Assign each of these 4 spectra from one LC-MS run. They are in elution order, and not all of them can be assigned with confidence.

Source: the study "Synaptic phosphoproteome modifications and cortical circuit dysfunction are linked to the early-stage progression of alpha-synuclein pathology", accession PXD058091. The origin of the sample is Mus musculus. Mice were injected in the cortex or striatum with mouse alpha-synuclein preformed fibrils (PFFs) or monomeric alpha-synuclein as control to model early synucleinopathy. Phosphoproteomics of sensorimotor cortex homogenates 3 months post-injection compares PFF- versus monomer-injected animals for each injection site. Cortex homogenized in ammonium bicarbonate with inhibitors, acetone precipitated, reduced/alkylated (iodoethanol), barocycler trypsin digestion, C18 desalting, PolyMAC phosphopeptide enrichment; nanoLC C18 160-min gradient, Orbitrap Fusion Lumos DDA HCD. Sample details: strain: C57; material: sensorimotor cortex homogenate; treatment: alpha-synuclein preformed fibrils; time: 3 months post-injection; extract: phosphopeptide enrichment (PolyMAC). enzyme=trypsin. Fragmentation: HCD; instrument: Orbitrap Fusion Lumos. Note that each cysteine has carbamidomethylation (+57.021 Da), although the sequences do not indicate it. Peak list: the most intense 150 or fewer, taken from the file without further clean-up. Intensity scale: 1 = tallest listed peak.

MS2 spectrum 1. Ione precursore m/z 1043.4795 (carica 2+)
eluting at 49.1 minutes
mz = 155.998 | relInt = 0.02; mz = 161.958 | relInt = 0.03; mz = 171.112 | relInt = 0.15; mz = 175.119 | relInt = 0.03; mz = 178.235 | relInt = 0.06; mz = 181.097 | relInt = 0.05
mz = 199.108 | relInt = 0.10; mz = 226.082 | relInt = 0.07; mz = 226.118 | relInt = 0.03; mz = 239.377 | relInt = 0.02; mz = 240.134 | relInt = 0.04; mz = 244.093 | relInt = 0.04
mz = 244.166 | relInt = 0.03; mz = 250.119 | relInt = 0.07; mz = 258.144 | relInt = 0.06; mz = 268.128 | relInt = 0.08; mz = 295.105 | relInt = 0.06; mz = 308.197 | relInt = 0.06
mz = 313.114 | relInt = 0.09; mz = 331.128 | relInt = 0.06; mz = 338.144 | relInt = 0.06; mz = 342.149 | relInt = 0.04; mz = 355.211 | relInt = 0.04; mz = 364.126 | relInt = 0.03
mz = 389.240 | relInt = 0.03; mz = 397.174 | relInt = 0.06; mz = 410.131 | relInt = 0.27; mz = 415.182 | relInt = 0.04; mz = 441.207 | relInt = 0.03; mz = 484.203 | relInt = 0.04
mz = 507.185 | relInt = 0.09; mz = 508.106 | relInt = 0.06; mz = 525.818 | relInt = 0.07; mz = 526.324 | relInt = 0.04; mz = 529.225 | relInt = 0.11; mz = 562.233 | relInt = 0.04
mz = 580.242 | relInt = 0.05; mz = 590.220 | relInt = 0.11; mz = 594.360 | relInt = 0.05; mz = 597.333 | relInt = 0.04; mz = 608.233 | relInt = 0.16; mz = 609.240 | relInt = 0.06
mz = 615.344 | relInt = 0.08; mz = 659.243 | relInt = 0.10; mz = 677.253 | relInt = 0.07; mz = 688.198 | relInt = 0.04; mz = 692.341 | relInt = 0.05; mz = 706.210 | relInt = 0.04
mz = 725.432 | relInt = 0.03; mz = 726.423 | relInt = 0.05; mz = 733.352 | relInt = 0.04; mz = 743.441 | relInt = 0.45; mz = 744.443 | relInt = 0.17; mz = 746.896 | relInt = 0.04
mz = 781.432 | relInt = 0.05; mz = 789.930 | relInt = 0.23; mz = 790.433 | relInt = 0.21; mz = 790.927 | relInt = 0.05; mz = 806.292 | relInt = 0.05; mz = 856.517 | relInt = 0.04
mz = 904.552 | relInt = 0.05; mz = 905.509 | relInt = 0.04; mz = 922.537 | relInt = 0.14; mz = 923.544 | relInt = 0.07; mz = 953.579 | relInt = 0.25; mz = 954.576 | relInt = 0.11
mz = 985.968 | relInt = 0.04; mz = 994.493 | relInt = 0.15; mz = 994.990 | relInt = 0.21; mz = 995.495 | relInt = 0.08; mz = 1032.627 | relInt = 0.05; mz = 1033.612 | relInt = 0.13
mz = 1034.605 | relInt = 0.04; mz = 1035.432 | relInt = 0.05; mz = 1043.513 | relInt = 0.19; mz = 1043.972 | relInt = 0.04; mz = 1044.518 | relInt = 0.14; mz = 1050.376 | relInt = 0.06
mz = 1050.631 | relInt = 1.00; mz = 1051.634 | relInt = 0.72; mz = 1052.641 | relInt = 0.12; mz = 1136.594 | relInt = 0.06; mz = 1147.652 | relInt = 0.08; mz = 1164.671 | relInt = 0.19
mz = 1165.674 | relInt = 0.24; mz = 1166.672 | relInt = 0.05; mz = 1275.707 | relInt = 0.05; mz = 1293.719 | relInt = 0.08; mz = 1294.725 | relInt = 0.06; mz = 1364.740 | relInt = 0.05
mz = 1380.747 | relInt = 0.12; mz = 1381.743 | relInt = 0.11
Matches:
- [Gln->pyro-Glu]-QNS[Phospho]DPTSENPPLPTRIEK | 99%
Modifications: cyclisation to pyroglutamate on the N-terminus and phosphorylation on S3
Chemical formula: C85H137N24O35P
Calculated monoisotopic mass: 2084.9416 Da
Residues whose order the peaks leave open: Q1-N2, S3-D4, P5-T6, P13-R15, I16-K18
Assigned peaks: 171.112 int(PT-CO) | 181.097 int(PT-H2O) | 199.108 int(PT) | 226.082 b2 | 244.093 int(EN) | 258.144 y2-H2O | 295.105 b3-H3PO4 | 308.197 int(PPL) | 313.114 int(SEN-H2O) | 331.128 int(SEN) | 355.211 int(PTR) | 389.240 y3 | 410.131 b4-H3PO4 | 415.182 int(PTSE) | 507.185 b5-H3PO4 | 508.106 b4 | 525.818 y9++ | 526.324 y9++ isotope | 529.225 int(PTSEN) | 597.333 int(PTRIE) | 608.233 b6-H3PO4 | 609.240 b6-H3PO4 isotope | 688.198 b6-H2O | 706.210 b6 | 725.432 y6-H2O | 726.423 y6-NH3 | 743.441 y6 | 744.443 y6 isotope | 789.930 y14++ | 790.433 y14++ isotope | 856.517 y7 | 953.579 y8 | 954.576 y8 isotope | 994.493 precursor-H3PO4++ | 994.990 precursor-H3PO4++ isotope | 995.495 precursor-H3PO4++ 2nd isotope | 1032.627 y9-H2O | 1033.612 y9-NH3 | 1050.631 y9 | 1051.634 y9 isotope | 1052.641 y9 2nd isotope | 1147.652 y10-NH3 | 1164.671 y10 | 1165.674 y10 isotope | 1166.672 y10 2nd isotope | 1275.707 y11-H2O | 1293.719 y11 | 1294.725 y11 isotope | 1380.747 y12 | 1381.743 y12 isotope

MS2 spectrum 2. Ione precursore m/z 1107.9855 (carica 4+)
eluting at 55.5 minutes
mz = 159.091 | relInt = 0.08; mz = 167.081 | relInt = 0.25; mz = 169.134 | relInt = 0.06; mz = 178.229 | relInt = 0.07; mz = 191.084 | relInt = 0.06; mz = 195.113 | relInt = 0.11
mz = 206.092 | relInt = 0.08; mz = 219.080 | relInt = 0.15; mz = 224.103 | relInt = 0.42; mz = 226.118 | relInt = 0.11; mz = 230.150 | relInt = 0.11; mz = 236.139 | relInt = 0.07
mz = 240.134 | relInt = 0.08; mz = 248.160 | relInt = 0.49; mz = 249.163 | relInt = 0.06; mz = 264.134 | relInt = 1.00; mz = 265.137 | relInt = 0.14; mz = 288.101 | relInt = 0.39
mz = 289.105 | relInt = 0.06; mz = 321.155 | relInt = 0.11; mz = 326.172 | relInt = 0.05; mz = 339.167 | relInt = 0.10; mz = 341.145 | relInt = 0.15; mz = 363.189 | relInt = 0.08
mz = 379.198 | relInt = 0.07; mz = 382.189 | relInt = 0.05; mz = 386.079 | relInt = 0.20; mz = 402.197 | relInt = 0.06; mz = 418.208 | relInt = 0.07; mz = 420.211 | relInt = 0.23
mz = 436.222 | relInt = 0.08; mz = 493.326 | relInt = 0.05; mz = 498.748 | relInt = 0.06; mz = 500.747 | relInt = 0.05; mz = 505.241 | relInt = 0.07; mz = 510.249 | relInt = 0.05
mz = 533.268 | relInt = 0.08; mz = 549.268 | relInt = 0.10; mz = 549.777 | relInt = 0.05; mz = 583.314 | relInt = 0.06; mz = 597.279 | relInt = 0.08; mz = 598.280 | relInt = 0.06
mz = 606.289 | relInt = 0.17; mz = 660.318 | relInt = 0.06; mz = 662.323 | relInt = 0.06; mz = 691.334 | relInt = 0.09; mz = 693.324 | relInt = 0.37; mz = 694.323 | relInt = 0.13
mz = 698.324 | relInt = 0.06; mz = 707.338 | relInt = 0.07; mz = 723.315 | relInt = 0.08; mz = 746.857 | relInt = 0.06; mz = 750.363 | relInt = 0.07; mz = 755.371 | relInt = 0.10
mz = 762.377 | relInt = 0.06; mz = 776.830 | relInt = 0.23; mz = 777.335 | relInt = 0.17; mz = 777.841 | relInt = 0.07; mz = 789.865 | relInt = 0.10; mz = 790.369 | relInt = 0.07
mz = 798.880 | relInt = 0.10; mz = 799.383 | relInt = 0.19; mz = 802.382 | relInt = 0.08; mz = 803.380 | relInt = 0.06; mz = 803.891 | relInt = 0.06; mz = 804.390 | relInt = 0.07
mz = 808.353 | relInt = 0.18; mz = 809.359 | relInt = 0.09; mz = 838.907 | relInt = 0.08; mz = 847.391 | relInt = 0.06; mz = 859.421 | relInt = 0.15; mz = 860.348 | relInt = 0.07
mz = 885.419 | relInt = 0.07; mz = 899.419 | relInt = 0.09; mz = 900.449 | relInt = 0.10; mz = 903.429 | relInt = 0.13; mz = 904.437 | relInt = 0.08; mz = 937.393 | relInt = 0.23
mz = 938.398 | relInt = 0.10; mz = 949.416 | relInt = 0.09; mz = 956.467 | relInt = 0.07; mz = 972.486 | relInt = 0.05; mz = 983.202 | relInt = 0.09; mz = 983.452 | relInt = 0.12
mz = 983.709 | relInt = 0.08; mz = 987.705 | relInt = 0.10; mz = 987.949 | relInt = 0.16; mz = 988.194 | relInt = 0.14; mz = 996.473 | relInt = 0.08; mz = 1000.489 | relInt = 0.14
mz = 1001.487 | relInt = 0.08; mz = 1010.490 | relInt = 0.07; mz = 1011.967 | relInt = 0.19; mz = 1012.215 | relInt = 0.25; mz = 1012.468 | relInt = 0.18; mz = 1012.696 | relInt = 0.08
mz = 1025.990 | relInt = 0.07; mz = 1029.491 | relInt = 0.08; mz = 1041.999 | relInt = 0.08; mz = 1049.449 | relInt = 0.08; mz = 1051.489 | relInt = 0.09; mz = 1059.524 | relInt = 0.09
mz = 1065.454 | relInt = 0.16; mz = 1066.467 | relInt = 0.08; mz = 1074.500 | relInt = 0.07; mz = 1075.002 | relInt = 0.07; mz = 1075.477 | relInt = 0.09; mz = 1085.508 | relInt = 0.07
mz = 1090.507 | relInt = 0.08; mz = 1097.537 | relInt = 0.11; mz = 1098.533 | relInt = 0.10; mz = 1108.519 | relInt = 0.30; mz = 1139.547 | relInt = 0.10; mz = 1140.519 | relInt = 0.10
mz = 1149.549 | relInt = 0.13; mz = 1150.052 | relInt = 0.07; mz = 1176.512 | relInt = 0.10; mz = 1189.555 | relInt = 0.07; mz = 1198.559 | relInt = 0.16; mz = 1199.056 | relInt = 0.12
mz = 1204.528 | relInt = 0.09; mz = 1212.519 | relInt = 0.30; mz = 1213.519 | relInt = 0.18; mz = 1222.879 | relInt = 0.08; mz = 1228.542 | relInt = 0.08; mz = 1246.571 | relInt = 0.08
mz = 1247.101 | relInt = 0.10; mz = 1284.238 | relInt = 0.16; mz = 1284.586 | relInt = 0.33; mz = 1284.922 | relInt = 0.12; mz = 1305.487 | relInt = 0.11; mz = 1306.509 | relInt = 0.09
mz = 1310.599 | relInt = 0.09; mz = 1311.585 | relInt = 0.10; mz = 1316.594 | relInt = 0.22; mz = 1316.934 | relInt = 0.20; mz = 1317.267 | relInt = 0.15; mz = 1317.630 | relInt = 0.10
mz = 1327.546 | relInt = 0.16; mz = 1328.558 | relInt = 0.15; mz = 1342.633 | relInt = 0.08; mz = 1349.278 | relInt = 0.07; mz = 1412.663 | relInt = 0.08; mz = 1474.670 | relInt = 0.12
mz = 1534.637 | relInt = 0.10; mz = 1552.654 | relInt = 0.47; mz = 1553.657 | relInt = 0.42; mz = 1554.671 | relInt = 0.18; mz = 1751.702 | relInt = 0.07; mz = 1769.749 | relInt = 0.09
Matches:
- M[Oxidation]AS[Phospho]PPPSGPPSAAHTPFHQSPVEEKSEPQDFQEDSWGDTK | 85%
- none of these | 15%
Modifications: oxidation on M1 and phosphorylation on S3
Chemical formula: C189H275N50O70PS
Calculated monoisotopic mass: 4427.8954 Da
Residues whose order the peaks leave open: M1-A2, P4-E27, P28-Q29, T39-K40
Assigned peaks: 159.091 immonium W | 191.084 a2 | 219.080 b2 | 230.150 y2-H2O | 248.160 y2 | 249.163 y2 isotope | 288.101 b3-H3PO4 | 289.105 b3-H3PO4 isotope | 326.172 int(PVE) | 339.167 int(PPSG) | 341.145 int(PQD) | 363.189 y3 | 379.198 int(PPPS) | 382.189 int(PFH) | 386.079 b3 | 402.197 y4-H2O | 420.211 y4 | 436.222 int(PPPSG) | 510.249 int(PFHQ) | 583.314 int(PVEEK) | 597.279 int(PFHQS) | 598.280 int(PFHQS) isotope | 606.289 y5 | 693.324 y6 | 694.323 y6 isotope | 723.315 b8-H3PO4 | 776.830 y13++ | 777.335 y13++ isotope | 777.841 y13++ 2nd isotope | 808.353 y7 | 809.359 y7 isotope | 937.393 y8 | 938.398 y8 isotope | 1065.454 y9 | 1066.467 y9 isotope | 1075.477 b12-H3PO4 | 1212.519 y10 | 1213.519 y10 isotope | 1327.546 y11 | 1328.558 y11 isotope | 1534.637 y13-H2O | 1552.654 y13 | 1553.657 y13 isotope | 1554.671 y13 2nd isotope | 1751.702 y15-NH3

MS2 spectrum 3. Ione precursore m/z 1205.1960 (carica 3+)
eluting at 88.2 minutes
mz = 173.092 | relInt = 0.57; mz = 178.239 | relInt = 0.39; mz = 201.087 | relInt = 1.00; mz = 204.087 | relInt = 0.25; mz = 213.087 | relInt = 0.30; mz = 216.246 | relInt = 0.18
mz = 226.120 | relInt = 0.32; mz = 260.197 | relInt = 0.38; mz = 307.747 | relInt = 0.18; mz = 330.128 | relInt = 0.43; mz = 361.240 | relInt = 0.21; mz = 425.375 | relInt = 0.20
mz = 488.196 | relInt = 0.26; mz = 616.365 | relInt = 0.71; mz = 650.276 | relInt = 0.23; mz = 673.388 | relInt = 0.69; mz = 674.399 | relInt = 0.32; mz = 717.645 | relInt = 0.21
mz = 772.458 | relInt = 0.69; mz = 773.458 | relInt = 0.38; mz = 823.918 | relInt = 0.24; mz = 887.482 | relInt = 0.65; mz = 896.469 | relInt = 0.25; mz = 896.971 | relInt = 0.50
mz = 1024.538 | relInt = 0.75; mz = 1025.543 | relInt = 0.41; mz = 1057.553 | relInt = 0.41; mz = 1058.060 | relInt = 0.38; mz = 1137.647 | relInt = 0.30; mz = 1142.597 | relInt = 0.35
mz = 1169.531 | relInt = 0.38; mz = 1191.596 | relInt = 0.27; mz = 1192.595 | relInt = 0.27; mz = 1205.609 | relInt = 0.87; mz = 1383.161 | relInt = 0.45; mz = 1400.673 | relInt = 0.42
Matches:
- AEETGMSS[Phospho]EDDGLPRS[Phospho]PPEMSLLHDVGPGTTIK | 45%
- AEETGMS[Phospho]SEDDGLPRS[Phospho]PPEMSLLHDVGPGTTIK | 40%
- none of these | 15%
The fragments leave the site open.
Assigned peaks (top candidate): 173.092 a2 | 201.087 b2 | 260.197 y2 | 330.128 b3 | 361.240 y3 | 488.196 b5 | 616.365 y6 | 673.388 y7 | 772.458 y8 | 773.458 y8 isotope | 887.482 y9 | 896.469 y17++ | 896.971 y17++ isotope | 1024.538 y10 | 1025.543 y10 isotope | 1057.553 y20-H3PO4++ | 1058.060 y20-H3PO4++ isotope | 1142.597 y22-H3PO4++ | 1191.596 y22++

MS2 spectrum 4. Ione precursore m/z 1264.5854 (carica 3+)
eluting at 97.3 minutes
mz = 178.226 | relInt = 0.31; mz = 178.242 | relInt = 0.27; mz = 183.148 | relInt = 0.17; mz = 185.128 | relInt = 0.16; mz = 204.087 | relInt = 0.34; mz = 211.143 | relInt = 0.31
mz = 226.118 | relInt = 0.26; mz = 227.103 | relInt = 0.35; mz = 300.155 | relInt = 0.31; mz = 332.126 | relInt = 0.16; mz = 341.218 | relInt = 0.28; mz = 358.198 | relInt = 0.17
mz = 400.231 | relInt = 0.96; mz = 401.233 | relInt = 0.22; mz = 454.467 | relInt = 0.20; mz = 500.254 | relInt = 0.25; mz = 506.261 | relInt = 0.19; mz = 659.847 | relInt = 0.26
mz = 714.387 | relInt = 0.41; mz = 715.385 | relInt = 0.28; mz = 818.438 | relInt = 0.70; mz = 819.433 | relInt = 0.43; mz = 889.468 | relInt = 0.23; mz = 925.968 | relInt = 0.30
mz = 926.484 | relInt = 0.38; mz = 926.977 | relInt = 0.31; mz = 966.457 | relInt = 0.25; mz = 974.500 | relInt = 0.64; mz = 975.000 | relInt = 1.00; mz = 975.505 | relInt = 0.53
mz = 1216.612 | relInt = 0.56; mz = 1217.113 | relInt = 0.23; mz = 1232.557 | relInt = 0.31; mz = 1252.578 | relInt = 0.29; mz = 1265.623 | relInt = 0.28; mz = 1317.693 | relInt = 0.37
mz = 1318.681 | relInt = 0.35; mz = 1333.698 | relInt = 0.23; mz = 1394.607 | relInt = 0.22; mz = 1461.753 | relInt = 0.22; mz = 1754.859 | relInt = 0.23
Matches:
- IADFGFSNEFTLGSKLDTFCGS[Phospho]PPYAAPELFQGK | 15%
- IADFGFSNEFTLGS[Phospho]KLDTFCGSPPYAAPELFQGK | 15%
- IADFGFSNEFTLGSKLDT[Phospho]FCGSPPYAAPELFQGK | 10%
- IADFGFS[Phospho]NEFTLGSKLDTFCGSPPYAAPELFQGK | 10%
- none of these | 50%
The fragments leave the site open.
Assigned peaks (top candidate): 185.128 b2 | 300.155 b3 | 818.438 y7 | 889.468 y8 | 1317.693 y12